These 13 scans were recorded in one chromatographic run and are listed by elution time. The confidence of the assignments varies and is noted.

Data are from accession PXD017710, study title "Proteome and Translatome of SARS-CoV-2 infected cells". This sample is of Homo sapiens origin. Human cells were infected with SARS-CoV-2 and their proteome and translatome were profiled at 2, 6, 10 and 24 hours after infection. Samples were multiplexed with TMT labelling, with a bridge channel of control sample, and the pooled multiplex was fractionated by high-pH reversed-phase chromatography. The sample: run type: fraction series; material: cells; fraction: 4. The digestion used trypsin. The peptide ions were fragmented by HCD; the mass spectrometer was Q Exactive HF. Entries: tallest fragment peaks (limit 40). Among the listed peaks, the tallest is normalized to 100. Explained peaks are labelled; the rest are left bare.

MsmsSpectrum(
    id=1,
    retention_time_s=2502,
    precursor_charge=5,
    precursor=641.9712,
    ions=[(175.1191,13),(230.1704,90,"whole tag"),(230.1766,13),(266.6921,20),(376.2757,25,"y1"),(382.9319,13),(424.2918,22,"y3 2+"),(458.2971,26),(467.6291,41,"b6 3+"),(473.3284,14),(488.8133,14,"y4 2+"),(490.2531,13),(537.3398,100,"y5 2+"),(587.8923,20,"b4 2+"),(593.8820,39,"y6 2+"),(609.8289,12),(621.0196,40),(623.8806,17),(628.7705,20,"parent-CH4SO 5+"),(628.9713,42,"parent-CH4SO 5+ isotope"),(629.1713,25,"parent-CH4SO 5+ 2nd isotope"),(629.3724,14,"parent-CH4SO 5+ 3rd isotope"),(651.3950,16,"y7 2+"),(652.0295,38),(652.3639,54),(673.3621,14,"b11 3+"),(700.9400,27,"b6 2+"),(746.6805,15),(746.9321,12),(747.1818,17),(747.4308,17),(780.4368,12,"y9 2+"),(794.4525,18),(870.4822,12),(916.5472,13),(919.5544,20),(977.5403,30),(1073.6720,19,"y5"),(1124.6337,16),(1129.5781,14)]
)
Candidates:
1) [TMT6plex]-K[TMT6plex]ETK[TMT6plex]PEPM[Oxidation]EEDLPENK[TMT6plex]K[TMT6plex] picked at isotope +2 [98%]
Bonds covered: 9 of 16; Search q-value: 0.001; Protein match: Stress-induced-phosphoprotein 1 (STIP1, P31948); Location: 207-223; Protein's organism: Homo sapiens

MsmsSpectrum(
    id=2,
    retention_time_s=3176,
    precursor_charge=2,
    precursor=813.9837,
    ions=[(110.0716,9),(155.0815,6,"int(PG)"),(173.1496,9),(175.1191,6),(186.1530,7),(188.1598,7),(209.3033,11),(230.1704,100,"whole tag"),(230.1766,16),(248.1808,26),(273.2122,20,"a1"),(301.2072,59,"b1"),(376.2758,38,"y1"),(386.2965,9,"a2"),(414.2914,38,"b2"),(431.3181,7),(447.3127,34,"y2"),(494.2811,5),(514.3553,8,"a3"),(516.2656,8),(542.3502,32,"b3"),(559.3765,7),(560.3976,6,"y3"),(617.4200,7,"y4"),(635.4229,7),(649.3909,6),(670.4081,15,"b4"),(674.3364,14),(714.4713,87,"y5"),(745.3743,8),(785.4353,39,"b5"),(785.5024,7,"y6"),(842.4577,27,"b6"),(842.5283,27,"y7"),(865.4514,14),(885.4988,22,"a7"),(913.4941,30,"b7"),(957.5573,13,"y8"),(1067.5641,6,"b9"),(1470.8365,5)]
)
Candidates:
1) [TMT6plex]-ALQQN[Deamidated]GAPGIAK[TMT6plex] [99%]
Precursor mass error: +1.3 ppm; Bonds covered: 11 of 11; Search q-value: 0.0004; Protein match: Very long chain fatty acid elongase 1 (ELOVL1, Q9BW60); Location: 264-275; Protein's organism: Homo sapiens

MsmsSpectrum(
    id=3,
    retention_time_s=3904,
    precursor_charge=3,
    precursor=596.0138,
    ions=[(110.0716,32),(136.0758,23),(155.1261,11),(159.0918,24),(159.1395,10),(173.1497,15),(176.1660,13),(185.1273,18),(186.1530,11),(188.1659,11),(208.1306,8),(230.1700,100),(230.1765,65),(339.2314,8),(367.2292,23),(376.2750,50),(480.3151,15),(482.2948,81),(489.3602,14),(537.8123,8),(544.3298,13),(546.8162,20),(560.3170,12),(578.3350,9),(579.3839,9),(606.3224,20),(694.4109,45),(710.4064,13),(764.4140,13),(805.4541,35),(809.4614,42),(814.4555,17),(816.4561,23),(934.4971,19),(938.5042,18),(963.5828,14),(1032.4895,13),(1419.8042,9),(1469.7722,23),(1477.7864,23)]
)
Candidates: unidentified

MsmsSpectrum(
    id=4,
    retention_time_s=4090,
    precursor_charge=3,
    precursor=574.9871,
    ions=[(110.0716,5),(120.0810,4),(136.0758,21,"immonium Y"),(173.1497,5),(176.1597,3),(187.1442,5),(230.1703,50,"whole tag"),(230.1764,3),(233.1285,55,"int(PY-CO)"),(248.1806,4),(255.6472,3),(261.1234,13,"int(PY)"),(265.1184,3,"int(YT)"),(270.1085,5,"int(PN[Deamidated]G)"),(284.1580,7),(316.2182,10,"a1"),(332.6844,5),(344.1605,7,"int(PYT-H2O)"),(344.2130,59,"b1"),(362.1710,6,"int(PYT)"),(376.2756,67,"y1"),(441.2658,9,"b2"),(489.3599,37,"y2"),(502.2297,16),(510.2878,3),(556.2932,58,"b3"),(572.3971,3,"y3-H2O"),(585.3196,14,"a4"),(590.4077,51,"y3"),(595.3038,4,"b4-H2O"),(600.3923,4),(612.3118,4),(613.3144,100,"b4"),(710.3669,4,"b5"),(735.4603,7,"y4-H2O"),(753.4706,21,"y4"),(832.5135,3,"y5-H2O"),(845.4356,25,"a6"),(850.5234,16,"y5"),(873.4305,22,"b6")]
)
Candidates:
1) [TMT6plex]-NPN[Deamidated]GPYPYTLK[TMT6plex] [99%]
Precursor mass error: +0.0 ppm; Bonds covered: 10 of 10; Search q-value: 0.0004; Protein match: Heterogeneous nuclear ribonucleoprotein L (HNRNPL, P14866); Location: 569-579; Protein's organism: Homo sapiens

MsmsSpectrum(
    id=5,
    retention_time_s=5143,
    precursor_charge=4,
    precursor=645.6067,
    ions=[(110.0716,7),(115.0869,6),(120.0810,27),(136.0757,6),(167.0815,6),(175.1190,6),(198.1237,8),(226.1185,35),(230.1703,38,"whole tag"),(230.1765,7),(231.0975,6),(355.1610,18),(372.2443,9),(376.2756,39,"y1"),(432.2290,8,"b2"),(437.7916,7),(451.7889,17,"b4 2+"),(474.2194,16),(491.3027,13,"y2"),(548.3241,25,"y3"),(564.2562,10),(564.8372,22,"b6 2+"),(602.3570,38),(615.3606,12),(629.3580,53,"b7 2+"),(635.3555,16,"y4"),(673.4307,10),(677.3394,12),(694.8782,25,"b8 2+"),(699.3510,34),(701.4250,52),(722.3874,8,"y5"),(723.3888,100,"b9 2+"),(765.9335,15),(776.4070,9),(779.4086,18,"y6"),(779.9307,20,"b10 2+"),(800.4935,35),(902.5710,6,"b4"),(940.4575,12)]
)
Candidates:
1) [TMT6plex]-SDK[TMT6plex]LPEEMGLLQGSSGDK[TMT6plex] picked at isotope +1 [99%]
Bonds covered: 13 of 17; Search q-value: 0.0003; Protein match: Cell surface glycoprotein MUC18 (MCAM, P43121); Location: 614-631; Protein's organism: Homo sapiens

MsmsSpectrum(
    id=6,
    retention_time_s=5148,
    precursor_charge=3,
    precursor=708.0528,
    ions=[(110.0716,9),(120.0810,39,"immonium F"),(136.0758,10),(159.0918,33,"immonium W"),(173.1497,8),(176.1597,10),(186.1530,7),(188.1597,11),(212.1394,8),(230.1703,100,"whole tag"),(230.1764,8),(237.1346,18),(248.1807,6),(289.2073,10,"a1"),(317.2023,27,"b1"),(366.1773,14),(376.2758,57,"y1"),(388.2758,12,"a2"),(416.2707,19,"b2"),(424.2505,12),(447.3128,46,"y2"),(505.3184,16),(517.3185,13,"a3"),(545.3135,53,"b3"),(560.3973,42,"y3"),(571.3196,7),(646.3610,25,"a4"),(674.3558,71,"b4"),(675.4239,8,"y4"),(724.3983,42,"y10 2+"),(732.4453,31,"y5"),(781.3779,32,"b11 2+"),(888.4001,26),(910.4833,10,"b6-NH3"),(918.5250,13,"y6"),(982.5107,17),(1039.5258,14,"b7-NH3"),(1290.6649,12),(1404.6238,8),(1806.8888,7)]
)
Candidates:
1) [TMT6plex]-SVEEPREFWGDIAK[TMT6plex] picked at isotope +1 [99%]
Bonds covered: 10 of 13; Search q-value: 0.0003; Protein match: Acetyl-coenzyme A synthetase, cytoplasmic (ACSS2, Q9NR19); Location: 54-67; Protein's organism: Homo sapiens

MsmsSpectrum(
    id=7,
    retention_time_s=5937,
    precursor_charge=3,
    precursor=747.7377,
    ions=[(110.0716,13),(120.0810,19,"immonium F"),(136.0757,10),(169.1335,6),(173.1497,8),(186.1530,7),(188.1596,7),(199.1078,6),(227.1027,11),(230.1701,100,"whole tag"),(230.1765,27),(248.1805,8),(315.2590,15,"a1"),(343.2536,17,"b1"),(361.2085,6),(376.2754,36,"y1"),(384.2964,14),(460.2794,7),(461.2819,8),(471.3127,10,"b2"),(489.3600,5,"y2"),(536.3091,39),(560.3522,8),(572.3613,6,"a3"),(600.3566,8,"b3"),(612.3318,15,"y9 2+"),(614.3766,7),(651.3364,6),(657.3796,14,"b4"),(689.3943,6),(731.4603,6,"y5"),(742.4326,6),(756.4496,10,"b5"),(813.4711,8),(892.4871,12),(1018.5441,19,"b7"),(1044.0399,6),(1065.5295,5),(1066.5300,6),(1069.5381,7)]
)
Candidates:
1) [TMT6plex]-IQEGVFDINNEANGIK[TMT6plex] with a sodium ion in place of a proton (+21.982 Da) (unlocalised) [90%]
Protein match: Ras-related protein Rab-2A (RAB2A, P61019); Location: 171-186; Protein's organism: Homo sapiens

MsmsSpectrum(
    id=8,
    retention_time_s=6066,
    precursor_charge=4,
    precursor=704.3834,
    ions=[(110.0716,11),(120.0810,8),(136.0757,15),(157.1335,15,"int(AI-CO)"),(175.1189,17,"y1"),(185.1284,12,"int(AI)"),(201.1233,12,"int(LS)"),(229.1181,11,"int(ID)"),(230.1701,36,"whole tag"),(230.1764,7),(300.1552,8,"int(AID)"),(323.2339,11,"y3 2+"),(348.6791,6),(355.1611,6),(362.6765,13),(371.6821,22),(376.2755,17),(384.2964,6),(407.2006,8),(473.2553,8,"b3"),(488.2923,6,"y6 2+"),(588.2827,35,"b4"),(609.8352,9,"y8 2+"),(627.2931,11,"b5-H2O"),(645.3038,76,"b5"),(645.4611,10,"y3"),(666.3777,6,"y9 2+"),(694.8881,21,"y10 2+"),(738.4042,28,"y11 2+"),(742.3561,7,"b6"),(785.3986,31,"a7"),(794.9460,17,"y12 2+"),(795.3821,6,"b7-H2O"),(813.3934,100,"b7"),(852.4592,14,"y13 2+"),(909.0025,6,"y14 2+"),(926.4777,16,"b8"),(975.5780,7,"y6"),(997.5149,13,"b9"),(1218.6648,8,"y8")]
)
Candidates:
1) [TMT6plex]-GGEDGPAIAIDLSGINETNDLK[TMT6plex]R picked at isotope +1 [99%]
Bonds covered: 16 of 22; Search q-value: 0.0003; Protein match: Plastin-1 (PLS1, Q14651); Location: 312-334; Protein's organism: Homo sapiens

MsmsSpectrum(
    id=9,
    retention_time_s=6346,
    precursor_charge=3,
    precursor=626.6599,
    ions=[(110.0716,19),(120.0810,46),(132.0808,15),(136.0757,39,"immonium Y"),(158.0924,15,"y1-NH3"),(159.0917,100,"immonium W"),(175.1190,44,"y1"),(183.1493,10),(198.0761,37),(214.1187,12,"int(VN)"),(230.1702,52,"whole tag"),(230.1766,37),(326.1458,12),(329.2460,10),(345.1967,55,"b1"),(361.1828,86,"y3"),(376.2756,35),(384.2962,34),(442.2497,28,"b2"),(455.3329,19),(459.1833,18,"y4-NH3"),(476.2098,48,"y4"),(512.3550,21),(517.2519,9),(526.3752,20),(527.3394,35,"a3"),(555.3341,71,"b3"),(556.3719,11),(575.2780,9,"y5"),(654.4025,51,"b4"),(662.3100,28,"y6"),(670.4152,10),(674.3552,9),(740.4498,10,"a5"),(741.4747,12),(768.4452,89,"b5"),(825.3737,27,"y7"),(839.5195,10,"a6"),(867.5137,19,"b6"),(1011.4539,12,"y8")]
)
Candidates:
1) [TMT6plex]-DPIVNVWYSVN[Deamidated]GER [99%]
Precursor mass error: +3.0 ppm; Bonds covered: 12 of 13; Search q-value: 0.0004; Protein match: Eukaryotic translation initiation factor 3 subunit I (EIF3I, Q13347); Location: 31-44; Protein's organism: Homo sapiens

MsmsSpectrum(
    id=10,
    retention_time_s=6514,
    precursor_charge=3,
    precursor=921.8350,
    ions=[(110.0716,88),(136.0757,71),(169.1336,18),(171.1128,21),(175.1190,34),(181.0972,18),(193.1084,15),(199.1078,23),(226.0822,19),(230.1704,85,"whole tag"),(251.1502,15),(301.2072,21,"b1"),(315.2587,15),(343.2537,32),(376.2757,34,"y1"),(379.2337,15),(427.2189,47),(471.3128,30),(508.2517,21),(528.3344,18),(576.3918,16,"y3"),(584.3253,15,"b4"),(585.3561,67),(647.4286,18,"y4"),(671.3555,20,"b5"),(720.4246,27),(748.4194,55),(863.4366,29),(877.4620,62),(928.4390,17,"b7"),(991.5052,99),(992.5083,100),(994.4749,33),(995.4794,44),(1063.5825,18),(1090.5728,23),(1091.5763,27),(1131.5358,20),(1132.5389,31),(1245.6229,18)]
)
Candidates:
1) [TMT6plex]-APGESPC[Carbamidomethyl]PVGEPPLALENAASLK[TMT6plex] picked at isotope +1 [90%]
Bonds covered: 7 of 22; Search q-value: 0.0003; Protein match: Transforming acidic coiled-coil-containing protein 2 (TACC2, O95359); Location: 1263-1285; Protein's organism: Homo sapiens

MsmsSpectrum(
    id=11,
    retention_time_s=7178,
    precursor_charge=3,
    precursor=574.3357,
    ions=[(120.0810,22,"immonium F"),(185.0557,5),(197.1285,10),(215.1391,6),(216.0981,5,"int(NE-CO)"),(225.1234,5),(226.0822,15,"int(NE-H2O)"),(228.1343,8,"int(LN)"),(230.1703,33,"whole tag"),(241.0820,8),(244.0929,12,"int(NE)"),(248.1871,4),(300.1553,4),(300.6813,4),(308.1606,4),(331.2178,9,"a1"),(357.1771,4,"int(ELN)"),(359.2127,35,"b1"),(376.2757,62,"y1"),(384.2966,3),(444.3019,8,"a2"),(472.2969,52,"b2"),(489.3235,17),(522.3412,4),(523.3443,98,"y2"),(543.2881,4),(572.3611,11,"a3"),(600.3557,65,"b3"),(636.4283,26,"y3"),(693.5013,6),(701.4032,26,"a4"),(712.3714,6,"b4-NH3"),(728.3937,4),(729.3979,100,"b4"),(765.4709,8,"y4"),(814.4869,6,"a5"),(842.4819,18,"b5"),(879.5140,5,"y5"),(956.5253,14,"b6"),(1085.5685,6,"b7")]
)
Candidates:
1) [TMT6plex]-ELQELNELFK[TMT6plex] [99%]
Precursor mass error: +2.3 ppm; Bonds covered: 9 of 9; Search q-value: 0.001; Protein match: Zinc finger CCCH domain-containing protein 15 (ZC3H15, Q8WU90); Location: 77-86; Protein's organism: Homo sapiens

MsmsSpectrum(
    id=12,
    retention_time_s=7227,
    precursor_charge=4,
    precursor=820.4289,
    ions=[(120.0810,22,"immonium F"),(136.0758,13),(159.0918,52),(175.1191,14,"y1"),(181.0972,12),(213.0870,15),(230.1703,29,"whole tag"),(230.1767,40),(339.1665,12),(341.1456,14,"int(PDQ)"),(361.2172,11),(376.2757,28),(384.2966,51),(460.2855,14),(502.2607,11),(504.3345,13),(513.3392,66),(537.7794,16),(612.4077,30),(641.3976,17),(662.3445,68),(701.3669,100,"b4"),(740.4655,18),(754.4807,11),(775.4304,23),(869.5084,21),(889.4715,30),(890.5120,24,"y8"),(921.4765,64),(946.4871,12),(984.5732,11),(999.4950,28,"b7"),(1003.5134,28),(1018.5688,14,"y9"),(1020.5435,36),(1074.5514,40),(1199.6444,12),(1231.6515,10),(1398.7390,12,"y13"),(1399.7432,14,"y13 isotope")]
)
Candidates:
1) [TMT6plex]-ENLDPSNLMPPPNQTPAPDQPFALSTVR picked at isotope +3 [55%]

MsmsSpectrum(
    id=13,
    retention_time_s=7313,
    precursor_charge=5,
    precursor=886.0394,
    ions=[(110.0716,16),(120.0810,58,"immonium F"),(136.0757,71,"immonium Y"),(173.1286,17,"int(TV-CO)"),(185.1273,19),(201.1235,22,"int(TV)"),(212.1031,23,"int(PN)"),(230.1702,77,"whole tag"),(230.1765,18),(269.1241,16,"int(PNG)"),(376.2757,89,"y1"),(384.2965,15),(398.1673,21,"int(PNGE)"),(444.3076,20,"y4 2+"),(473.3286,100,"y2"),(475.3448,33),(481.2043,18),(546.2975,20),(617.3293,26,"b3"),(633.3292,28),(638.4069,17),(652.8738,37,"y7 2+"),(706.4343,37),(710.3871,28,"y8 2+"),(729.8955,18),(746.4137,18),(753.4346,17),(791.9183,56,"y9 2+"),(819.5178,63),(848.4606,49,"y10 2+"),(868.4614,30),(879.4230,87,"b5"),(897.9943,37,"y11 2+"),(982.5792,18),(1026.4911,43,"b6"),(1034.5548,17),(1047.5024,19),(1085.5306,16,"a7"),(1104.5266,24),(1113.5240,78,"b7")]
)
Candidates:
1) [TMT6plex]-INC[Carbamidomethyl]FDFSPNGETVISSSDDDSIVLYDC[Carbamidomethyl]QEGK[TMT6plex]PK[TMT6plex] picked at isotope +2 [85%]
Bonds covered: 12 of 32; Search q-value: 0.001; Protein match: WD repeat-containing protein 82 (WDR82, Q6UXN9); Location: 24-56; Protein's organism: Homo sapiens